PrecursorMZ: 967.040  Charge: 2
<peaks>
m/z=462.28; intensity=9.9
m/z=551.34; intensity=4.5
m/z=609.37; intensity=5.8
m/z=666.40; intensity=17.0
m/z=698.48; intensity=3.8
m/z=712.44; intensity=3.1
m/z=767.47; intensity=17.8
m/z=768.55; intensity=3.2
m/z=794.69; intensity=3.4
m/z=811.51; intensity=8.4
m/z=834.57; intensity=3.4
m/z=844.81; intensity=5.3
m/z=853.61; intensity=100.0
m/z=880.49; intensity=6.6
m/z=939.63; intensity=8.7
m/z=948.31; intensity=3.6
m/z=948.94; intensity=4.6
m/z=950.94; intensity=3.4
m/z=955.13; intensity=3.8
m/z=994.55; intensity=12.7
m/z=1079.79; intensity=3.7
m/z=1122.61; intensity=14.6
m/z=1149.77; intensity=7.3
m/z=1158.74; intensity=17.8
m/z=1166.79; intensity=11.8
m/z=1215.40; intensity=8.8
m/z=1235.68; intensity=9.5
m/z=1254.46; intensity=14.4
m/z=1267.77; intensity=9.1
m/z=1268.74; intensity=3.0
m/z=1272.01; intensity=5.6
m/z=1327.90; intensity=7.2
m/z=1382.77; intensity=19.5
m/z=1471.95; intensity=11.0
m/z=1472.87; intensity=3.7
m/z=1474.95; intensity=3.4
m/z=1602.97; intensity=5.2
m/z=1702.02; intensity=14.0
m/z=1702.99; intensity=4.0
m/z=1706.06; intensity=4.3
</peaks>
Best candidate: NIPLIFLQNITGFMVGR - almost certain, 99%
Modified residues: none
Formula: C90H145N23O22S
Calculated mass: 1932.0655 Da
Explained intensity: 78%
Observed mass: 1932.065 Da
Peak assignments: [(462.28, "y4"), (609.37, "y5"), (666.40, "y6"), (767.47, "y7"), (880.49, "y8"), (994.55, "y9"), (1122.61, "y10"), (1235.68, "y11"), (1382.77, "y12"), (1706.06, "y15"), (853.61, "y15^2"), (551.34, "b5"), (698.48, "b6"), (811.51, "b7"), (939.63, "b8"), (1166.79, "b10"), (1267.77, "b11"), (1471.95, "b13"), (1602.97, "b14"), (1702.02, "b15"), (794.69, "b7-NH3"), (1149.77, "b10-NH3"), (768.55, "y7 isotope"), (1268.74, "b11 isotope"), (1472.87, "b13 isotope"), (1702.99, "b15 isotope")]

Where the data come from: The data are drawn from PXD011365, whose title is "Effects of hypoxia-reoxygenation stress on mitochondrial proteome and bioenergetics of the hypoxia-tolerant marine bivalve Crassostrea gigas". The sample analysed here came from Magallana gigas. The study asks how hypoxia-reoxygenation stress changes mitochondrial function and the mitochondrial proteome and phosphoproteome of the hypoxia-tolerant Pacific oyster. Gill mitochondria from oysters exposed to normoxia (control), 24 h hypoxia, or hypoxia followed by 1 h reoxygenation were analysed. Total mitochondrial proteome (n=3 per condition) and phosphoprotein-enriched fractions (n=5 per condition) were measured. The sample: material: gill mitochondria; extract: phosphoprotein-enriched mitochondrial proteins. Enzyme: trypsin. Low-resolution MS/MS; allow 0.5 m/z on fragment masses.